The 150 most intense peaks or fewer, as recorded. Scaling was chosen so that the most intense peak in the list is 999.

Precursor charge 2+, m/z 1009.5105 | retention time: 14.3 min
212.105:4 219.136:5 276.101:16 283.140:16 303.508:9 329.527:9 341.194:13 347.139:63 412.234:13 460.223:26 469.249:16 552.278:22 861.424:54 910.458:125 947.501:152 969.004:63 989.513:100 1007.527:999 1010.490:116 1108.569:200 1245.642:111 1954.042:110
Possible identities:
* M[+15.9949]QAILEAHTPPSGSLGAGHK (highly likely)
Modified residues: oxidation on M1
Elemental formula: C86H140N26O28S
Calculated monoisotopic mass: 2017.0051 Da
Error: +0.7 ppm
Explained intensity: 83%
Cleavages seen: 9 of 19
From protein: Photosystem I P700 chlorophyll a apoprotein A2 (psaB, P09144)
Position in protein: 302-321
Protein's organism: Chlamydomonas reinhardtii
Neutral mass: 2017.006 Da
Peak identities: 341.19 -> y3, 412.23 -> y4, 469.25 -> y5, 1007.53 -> y11, 1108.57 -> y12, 1245.64 -> y13, 276.10 -> b2, 347.14 -> b3, 460.22 -> b4, 910.46 -> b8, 989.51 -> y11-H2O, 212.11 -> b2-CH4SO, 283.14 -> b3-CH4SO, 947.50 -> b9-CH4SO

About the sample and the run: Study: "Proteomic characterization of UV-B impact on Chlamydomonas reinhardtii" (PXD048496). The material is from Chlamydomonas reinhardtii. Proteins were subjected to digestion with trypsin. What were the spectra measured on? Q Exactive HF.